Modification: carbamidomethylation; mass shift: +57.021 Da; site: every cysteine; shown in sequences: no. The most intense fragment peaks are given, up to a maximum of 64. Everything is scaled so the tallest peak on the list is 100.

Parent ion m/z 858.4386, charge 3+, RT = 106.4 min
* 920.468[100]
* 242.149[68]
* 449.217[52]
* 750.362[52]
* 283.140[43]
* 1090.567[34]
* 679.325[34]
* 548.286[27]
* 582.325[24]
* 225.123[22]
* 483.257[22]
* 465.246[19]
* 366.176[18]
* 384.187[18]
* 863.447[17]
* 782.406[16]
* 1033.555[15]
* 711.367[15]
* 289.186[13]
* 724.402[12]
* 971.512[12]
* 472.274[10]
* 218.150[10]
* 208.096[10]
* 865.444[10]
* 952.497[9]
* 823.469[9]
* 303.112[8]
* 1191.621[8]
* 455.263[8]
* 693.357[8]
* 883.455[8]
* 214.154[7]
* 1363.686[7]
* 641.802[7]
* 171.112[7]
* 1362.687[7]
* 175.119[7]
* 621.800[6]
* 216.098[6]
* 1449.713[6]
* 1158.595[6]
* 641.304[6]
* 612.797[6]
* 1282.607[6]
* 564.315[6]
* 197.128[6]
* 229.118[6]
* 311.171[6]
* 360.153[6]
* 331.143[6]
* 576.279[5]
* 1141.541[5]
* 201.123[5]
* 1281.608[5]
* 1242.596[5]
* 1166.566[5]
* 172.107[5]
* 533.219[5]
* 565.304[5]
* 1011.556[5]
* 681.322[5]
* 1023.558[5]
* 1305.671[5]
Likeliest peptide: LQPGQTVVEATSGNTGIGLAMVCAAK
Estimated probability: 0.99
PTMs: only the fixed ones
Chemical formula: C108H185N31O37S2
Calculated monoisotopic mass: 2572.2989 Da
Backbone bonds with an ion: 17 of 25
Protein: Cysteine synthase B (cysK, Q5LR83)
Taxon: Ruegeria pomeroyi
Residues the ladder does not order: L1-Q2, P3-V7, E9-T11, A25-K26
Peak identities: y9 920.468 | b2 242.149 | y4 449.217 | y7 750.362 | internal QPG 283.140 | y11 1090.567 | y6 679.325 | y5 548.286 | internal PGQTVV 582.325 | b2-NH3 225.123 | internal PGQTV 483.257 | internal PGQT 384.187 | y8 863.447 | y10 1033.555 | y3 289.186 | b7 724.402 | y2 218.150 | b8 823.469 | internal CAA 303.112 | y12 1191.621 | a2 214.154 | y14 isotope 1363.686 | internal GI 171.112 | y14 1362.687 | internal NT 216.098 | y15 1449.713 | internal VE 229.118 | internal TSGN 360.153 | internal VCA 331.143 | y2-NH3 201.123 | y13 1305.671

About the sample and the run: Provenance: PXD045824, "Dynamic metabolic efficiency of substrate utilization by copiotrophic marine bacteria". The study covers Alteromonas macleodii and Ruegeria pomeroyi DSS-3. Sample details: strain: DSS-3; material: cells; medium: glucose + acetate. Digestion: trypsin. The peptides were measured on Orbitrap Fusion.